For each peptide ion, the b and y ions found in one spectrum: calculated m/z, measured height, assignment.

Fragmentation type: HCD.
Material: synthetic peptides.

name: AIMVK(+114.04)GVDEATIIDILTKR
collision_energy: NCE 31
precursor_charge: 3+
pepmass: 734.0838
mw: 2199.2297
MZ: [175.12,185.13,303.21,315.72,316.17,373.23,404.26,415.24,429.77,486.32,517.35,529.27,536.84,564.79,572.36,615.31,630.43,636.88,657.38,694.39,728.40,743.93,745.46,772.44,858.54,893.51,928.49,943.04,971.62,1008.56,1072.67,1143.71,1229.62,1387.78,1543.87]
relInt: [8.0,43.0,2.0,3.0,39.0,1.0,11.0,11.0,9.0,4.0,13.0,2.0,7.0,2.0,3.0,2.0,15.0,4.0,16.0,12.0,5.0,8.0,42.0,100.0,45.0,98.0,2.0,45.0,14.0,55.0,15.0,6.0,5.0,5.0,3.0]
annotation: ["y1+","b2+","y2+","y5++","b3+","y6++","y3+","b4+","y7++","y8++","y4+","b9++","y9++","b10++","y10++","b11++","y5+","y11++","b5+","y12++","b13++","y13++","y6+","y14++","y7+","y15++","b8+","y16++","y8+","y17++","y9+","y10+","b11+","y12+","y14+"]

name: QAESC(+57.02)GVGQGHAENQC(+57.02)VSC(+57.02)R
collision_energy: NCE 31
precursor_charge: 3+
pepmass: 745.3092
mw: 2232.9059
MZ: [175.12,200.10,329.15,335.15,416.18,422.18,521.25,630.76,659.27,681.28,723.30,751.81,801.35,809.34,829.86,909.88,923.38,953.39,1017.91,1052.42,1053.43,1123.46,1260.52,1317.54,1502.62]
relInt: [6.0,16.0,11.0,5.0,2.0,24.0,11.0,16.0,28.0,22.0,6.0,100.0,19.0,14.0,80.0,34.0,27.0,51.0,36.0,35.0,22.0,45.0,9.0,14.0,7.0]
annotation: ["y1+","b2+","b3+","y2+","b4+","y3+","y4+","y10++","y11++","y5+","y12++","y13++","y14++","y6+","y15++","y16++","y7+","y17++","y18++","y8+","y19++","y9+","y10+","y11+","y13+"]

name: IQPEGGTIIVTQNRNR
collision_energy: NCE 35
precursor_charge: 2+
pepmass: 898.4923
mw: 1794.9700
MZ: [175.12,242.15,289.16,445.26,557.33,559.31,607.85,636.36,664.87,683.34,687.36,729.39,777.92,788.41,841.95,887.48,1000.56,1113.65,1271.72,1328.74,1457.78,1554.83,1621.87]
relInt: [9.0,17.0,5.0,2.0,3.0,1.0,1.0,2.0,29.0,1.0,1.0,3.0,100.0,4.0,10.0,4.0,4.0,1.0,1.0,4.0,1.0,9.0,2.0]
annotation: ["y1+","b2+","y2+","y3+","y9++","y4+","y10++","y11++","y12++","b7+","y5+","y13++","y14++","y6+","y15++","y7+","y8+","y9+","y11+","y12+","y13+","y14+","b15+"]